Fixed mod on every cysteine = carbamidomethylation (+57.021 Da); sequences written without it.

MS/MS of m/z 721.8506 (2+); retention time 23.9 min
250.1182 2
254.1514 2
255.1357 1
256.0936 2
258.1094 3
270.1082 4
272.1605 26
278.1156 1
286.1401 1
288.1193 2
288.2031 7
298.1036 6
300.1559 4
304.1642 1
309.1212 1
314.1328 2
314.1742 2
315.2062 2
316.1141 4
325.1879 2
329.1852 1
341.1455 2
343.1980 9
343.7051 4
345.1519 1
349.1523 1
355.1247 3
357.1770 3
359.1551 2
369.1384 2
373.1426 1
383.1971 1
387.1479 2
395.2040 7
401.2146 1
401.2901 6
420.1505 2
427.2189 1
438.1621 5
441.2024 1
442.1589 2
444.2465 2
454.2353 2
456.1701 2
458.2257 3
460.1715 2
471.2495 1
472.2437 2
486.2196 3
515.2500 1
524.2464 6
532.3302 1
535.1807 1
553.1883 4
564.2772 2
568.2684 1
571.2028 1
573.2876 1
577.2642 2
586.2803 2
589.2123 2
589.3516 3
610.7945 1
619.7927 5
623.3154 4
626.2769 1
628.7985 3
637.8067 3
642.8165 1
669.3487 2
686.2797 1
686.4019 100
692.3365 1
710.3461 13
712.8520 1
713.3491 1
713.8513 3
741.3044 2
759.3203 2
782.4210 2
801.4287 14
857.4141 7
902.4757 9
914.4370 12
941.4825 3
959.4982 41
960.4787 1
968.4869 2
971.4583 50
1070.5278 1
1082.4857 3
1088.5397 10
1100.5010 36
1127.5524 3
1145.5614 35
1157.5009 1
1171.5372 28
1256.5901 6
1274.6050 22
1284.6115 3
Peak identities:
395.2040: y3 +GYR
524.2464: y4 +E
623.3154: y5 +V
710.3461: y6 +S
857.4141: y7 +F
914.4370: y8 +G
971.4583: y9 +G
1100.5010: y10 +E
1171.5372: y11 +A
1284.6115: y12 +L
642.8165: y12++
272.1605: b3 +SAL
343.1980: b4 +A
472.2437: b5 +E
586.2803: b7 +GG
692.3365: y6-H2O
1082.4857: y10-H2O
577.2642: y11-H2O++
254.1514: b3-H2O
325.1879: b4-H2O
568.2684: b7-H2O
444.2465: a5
258.1094: internal AEG
286.1401: internal VEG
349.1523: internal GGFS
Candidate: SALAEGGFSVEGYR (0.99)
Modifications: none
Elemental formula: C63H95N17O22
Precursor mass error: +2.0 ppm
Matched intensity: 36%
Protein match: Conserved domain protein (MXAN_3291, Q1D783)
Species: Myxococcus xanthus
Measured neutral mass: 1441.687 Da
Termini: one end was not made by the enzyme
Order not fixed by the main ion series: S1-A2, G12-R14

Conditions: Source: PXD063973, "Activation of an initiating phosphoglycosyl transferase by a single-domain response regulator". Material from Myxococcus xanthus DK 1622 was analysed. Sample conditions: strain: DK1622 background; material: cells. Protease: trypsin. Acquisition details: instrument Orbitrap Exploris 480, fragmentation HCD.